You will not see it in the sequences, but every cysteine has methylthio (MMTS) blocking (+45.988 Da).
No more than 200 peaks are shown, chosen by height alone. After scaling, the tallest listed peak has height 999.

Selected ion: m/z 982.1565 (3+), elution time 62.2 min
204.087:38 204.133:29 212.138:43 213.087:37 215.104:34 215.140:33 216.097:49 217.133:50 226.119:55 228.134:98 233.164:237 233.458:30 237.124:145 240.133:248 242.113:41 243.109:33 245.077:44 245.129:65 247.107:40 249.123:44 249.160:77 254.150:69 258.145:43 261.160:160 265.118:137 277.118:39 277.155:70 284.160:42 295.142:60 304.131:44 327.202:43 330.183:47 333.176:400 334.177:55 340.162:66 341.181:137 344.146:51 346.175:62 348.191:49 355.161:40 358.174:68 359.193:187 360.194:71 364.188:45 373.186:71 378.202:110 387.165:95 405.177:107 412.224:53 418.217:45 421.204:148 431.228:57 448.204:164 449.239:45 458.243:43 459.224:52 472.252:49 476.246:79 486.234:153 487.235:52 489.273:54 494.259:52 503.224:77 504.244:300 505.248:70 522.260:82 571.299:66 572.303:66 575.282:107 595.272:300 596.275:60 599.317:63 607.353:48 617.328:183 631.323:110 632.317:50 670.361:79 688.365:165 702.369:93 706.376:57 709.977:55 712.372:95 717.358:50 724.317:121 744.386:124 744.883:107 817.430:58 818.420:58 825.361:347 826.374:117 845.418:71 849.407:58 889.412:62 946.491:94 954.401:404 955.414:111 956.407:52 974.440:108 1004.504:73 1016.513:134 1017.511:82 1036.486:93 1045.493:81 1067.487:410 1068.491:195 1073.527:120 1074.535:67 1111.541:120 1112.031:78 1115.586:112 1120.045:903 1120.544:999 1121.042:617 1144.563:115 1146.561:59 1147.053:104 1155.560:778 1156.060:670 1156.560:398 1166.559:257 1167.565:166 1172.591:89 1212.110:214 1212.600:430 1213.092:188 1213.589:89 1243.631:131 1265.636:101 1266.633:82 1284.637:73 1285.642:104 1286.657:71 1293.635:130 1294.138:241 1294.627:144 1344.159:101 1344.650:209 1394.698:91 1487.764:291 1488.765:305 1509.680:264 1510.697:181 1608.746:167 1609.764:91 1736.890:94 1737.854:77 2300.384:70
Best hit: GTVTYIAPAGNYKVDEVVLETEFDGEK
Certainty: 99%
Chemical formula: C132H202N30O46; Calculated mass: 2943.4389 Da; Matched intensity: 61%; Protein match: H(+)-transporting two-sector ATPase (LOC103507511, A0A1S3CY29); Position in protein: 172-198; Observed mass: 2943.448 Da; Residues whose order the peaks leave open: G1-V3, P8-K13, D15-E16, G25-K27
Ion assignments: 215.104 int(VD), 226.119 int(PAG), 237.124 int(TY-CO), 240.133 b3-H2O, 243.109 int(AGN), 245.077 int(DE), 247.107 int(TY-H2O), 249.123 int(EF-CO), 249.160 int(YI-CO), 258.145 b3, 265.118 int(TY), 277.118 int(EF), 277.155 int(YI), 333.176 y3, 334.177 y3 isotope, 340.162 int(PAGN), 341.181 b4-H2O, 344.146 int(VDE), 346.175 int(VTY-H2O), 348.191 int(YIA), 359.193 b4, 360.194 int(TYI-H2O), 364.188 int(VTY), 378.202 int(TYI), 448.204 y4, 449.239 int(TYIA), 494.259 a5, 503.224 int(PAGNY), 504.244 b5-H2O, 505.248 b5-H2O isotope, 522.260 b5, 595.272 y5, 596.275 y5 isotope, 617.328 b6-H2O, 631.323 int(PAGNYK), 688.365 b7-H2O, 706.376 b7, 724.317 y6, 825.361 y7, 954.401 y8, 1067.487 y9, 1068.491 y9 isotope, 1111.541 y20-NH3++, 1120.045 y20++, 1120.544 y20++ isotope, 1121.042 y20++ 2nd isotope, 1146.561 y21-H2O++, 1147.053 y21-NH3++, 1155.560 y21++, 1156.060 y21++ isotope, 1156.560 y21++ 2nd isotope, 1166.559 y10, 1167.565 y10 isotope, 1212.110 y22++, 1265.636 y11, 1266.633 y11 isotope, 1284.637 y23-H2O++, 1293.635 y23++, 1294.138 y23++ isotope, 1344.159 y24++, 1344.650 y24++ isotope, 1509.680 y13, 1608.746 y14

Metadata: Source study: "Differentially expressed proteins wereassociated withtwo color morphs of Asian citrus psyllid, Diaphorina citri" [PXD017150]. The sample originates from Diaphorina citri. The digesting enzyme was trypsin. Tandem mass spectra were obtained on Q Exactive.